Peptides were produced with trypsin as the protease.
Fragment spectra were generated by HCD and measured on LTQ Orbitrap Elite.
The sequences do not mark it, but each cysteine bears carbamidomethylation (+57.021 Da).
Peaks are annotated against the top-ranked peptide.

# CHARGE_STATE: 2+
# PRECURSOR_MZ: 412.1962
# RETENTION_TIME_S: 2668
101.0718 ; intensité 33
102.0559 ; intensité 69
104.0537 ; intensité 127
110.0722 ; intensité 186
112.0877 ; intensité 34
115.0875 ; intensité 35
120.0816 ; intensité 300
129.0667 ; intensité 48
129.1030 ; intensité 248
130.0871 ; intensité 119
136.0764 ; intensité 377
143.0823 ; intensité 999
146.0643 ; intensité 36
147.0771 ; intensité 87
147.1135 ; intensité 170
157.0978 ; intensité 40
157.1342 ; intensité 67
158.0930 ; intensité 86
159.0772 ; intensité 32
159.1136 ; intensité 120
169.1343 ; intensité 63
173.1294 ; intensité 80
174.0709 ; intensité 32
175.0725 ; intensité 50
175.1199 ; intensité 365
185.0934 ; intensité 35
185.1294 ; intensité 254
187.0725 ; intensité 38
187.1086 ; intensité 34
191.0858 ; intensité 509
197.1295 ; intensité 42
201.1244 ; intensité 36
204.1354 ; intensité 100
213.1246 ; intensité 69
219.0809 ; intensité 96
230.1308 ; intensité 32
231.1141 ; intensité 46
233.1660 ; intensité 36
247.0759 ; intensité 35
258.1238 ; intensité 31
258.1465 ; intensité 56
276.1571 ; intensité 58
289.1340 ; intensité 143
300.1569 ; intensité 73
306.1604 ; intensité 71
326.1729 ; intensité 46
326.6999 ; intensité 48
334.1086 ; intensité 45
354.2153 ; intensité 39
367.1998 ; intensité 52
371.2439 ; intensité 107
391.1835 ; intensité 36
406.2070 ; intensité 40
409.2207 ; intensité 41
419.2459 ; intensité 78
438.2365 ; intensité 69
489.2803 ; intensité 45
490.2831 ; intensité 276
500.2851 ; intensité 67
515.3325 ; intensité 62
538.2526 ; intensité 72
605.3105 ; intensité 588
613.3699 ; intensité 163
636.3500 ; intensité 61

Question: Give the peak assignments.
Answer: 104.0537 M immonium, 112.0877 R-17 immonium, 158.0930 y1-17, 175.1199 y1, 191.0858 a2, 219.0809 b2, 289.1340 y2-17, 300.1569 int DAI, 306.1604 y2, 334.1086 b3, 419.2459 y3, 490.2831 y4, 605.3105 y5

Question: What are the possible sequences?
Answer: SMDAIMR
Reliability: 98%
Lower-ranked matches: none close

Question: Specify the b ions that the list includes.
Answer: b2 and b3.

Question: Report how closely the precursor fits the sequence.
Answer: The m/z calculates to 412.1937, so the error is +6.1 ppm.